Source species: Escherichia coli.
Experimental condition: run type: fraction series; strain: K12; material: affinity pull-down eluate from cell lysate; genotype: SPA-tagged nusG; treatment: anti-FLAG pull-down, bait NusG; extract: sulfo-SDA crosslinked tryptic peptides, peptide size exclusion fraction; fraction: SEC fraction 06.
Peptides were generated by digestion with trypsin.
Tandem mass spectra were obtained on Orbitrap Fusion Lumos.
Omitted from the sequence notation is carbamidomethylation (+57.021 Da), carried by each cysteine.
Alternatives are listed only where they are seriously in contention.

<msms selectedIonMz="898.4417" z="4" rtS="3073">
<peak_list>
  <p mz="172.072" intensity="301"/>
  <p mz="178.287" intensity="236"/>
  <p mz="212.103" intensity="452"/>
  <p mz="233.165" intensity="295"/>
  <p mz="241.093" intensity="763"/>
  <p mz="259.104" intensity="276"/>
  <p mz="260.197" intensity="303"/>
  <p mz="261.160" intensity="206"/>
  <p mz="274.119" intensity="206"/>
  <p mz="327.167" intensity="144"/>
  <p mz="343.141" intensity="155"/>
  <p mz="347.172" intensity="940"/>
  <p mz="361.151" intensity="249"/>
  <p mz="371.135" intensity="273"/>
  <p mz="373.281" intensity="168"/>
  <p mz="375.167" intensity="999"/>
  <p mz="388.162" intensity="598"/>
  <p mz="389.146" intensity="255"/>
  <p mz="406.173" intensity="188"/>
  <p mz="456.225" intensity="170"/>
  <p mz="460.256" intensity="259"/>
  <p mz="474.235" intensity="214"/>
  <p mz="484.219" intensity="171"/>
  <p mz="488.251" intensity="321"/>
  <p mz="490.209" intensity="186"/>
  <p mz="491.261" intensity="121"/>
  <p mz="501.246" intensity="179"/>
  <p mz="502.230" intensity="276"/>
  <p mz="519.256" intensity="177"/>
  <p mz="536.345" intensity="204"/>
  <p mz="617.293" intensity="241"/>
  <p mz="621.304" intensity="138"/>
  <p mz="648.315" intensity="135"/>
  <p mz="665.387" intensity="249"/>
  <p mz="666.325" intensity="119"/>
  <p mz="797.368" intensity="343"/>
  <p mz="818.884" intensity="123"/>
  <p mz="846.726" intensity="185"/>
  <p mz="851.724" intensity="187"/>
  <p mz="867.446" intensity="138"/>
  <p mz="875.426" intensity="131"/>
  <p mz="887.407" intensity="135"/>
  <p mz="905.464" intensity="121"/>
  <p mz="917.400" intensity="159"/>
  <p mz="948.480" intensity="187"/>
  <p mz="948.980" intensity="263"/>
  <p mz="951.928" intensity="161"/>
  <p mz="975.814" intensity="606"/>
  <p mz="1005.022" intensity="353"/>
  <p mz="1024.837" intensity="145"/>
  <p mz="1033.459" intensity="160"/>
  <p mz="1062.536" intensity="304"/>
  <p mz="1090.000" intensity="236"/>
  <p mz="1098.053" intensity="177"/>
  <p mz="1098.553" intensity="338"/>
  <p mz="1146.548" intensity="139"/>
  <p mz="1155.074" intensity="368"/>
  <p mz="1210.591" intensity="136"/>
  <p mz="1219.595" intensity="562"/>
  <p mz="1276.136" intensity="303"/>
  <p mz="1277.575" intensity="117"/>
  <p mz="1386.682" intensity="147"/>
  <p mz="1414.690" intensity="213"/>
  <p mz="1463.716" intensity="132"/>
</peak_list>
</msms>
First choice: NGSFLFPGGYIENADLSSYRPITSHSDEYLIK (high)
Modified residues: none; Precursor error: +0.3 ppm; Explained intensity: 65%; From protein: Hydrogenase-2 large chain (hybC, P0ACE1); Residues: 294-325; Protein's organism: Escherichia coli; Order taken from the database: N1-G2, G8-Y10, S17-H25, S26-D27, I31-K32
What each peak is: {"375.167": "int PGGY", "241.093": "b3-H2O", "975.814": "y26+++", "388.162": "b4-H2O", "1219.595": "y21++", "212.103": "int PGG", "1155.074": "y20++", "1005.022": "y17++", "1098.553": "y19++ 13C", "488.251": "int PGGYI", "1062.536": "y18++", "260.197": "y2", "1276.136": "y22++", "172.072": "b2", "233.165": "int FL-CO", "259.104": "b3", "502.230": "b5-NH3", "948.980": "y16++ 13C", "389.146": "b4-NH3", "665.387": "y5", "617.293": "int PGGYIE", "1414.690": "y25++", "261.160": "int FL", "536.345": "y4", "406.173": "b4", "948.480": "y16++", "501.246": "b5-H2O", "519.256": "b5", "1098.053": "y19++", "373.281": "y3", "1024.837": "y27+++", "867.446": "y7", "1210.591": "y21-H2O++", "648.315": "b6-H2O", "491.261": "a5", "666.325": "b6"}